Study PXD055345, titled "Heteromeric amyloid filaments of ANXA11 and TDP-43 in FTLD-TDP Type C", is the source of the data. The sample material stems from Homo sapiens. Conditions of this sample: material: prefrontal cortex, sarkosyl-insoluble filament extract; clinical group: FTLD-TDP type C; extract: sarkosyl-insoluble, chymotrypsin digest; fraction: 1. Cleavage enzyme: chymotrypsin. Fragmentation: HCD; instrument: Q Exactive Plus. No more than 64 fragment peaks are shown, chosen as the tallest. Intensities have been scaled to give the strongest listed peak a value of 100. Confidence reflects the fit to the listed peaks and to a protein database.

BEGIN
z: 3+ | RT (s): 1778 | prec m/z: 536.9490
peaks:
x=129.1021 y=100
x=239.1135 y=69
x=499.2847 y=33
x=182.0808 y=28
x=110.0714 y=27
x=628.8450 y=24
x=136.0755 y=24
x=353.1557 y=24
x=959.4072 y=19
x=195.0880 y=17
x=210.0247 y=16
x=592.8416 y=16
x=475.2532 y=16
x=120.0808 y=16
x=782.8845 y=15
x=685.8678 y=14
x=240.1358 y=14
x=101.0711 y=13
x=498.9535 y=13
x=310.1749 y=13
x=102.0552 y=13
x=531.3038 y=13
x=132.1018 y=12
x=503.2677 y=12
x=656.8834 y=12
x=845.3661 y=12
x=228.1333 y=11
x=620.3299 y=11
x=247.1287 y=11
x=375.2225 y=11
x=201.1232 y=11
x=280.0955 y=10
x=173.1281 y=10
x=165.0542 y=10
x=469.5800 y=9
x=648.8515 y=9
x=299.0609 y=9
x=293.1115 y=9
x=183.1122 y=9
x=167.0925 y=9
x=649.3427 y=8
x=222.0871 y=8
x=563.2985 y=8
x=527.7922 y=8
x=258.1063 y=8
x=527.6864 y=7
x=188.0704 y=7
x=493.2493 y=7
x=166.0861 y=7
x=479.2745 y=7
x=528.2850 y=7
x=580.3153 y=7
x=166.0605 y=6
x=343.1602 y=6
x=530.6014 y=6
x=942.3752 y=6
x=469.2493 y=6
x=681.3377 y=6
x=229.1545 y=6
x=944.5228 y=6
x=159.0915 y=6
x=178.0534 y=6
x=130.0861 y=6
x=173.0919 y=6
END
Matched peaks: 132.1018: y1, 247.1287: y2, 375.2225: y3, 580.3153: y10^2, 628.8450: y11^2, 685.8678: y12^2, 503.2677: y13^3, 239.1135: b2, 353.1557: b3, 527.7922: y9-H2O^2, 528.2850: y9-NH3^2, 620.3299: y11-NH3^2, 499.2847: internal EKLQ, 101.0711: imm. Q, 102.0552: imm. E, 110.0714: imm. H
Sequence: THNPSQAEKLQKDL
P(correct): 99%
Mods: none; Molecular formula: C68H113N21O24; Calculated mass: 1607.8267 Da; Backbone bonds with an ion: 7 of 13; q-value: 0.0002; Neutral mass: 1607.825 Da; Residues the ladder does not order: S5-Q11